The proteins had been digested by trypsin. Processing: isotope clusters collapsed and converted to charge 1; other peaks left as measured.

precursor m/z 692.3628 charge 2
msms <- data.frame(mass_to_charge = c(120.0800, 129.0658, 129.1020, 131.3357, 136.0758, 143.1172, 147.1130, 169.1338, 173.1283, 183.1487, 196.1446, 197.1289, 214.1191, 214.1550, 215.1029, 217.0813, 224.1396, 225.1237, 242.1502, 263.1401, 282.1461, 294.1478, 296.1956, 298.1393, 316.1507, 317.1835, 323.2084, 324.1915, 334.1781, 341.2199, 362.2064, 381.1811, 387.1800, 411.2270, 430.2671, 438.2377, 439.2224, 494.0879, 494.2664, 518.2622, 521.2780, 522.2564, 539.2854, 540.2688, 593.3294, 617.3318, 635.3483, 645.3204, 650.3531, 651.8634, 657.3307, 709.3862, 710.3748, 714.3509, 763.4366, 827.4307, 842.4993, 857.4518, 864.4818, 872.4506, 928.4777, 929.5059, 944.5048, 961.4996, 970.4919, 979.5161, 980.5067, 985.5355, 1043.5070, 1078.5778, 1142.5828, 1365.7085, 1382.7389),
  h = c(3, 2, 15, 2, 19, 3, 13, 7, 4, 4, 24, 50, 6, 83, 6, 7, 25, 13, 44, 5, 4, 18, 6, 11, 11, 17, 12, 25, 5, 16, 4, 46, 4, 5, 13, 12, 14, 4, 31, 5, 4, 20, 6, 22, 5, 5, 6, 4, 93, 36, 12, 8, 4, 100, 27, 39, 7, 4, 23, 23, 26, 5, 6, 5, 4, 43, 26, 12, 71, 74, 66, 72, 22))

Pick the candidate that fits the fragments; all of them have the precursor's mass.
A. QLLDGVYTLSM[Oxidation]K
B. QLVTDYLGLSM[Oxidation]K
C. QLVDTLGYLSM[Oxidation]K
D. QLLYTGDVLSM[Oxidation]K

C, that is, QLVDTLGYLSM[Oxidation]K.

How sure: 0.99
Annotated peaks: y1 (147.1130) | y2 (294.1478) | y3 (381.1811) | y4 (494.2664) | y5 (657.3307) | y6 (714.3509) | y7 (827.4307) | y8 (928.4777) | y9 (1043.5070) | y9^2 (522.2564) | y10 (1142.5828) | b2 (242.1502) | b3 (341.2199) | y1-H2O (129.1020) | y3-CH4SO (317.1835) | y4-CH4SO (430.2671) | y5-CH4SO (593.3294) | y6-CH4SO (650.3531) | y7-CH4SO (763.4366) | y8-CH4SO (864.4818) | y9-CH4SO (979.5161) | y10-CH4SO (1078.5778) | b2-H2O (224.1396) | b2-NH3 (225.1237) | b3-H2O (323.2084) | b3-NH3 (324.1915) | b4-H2O (438.2377) | b4-NH3 (439.2224) | b5-H2O (539.2854) | b5-NH3 (540.2688) | b7-H2O (709.3862) | b7-NH3 (710.3748) | b8-H2O (872.4506) | b9-H2O (985.5355) | a2 (214.1550) | internal VD (215.1029) | internal DT (217.0813) | internal VDT-H2O (298.1393) | internal VDT (316.1507) | internal LGY (334.1781) | imm Y (136.0758)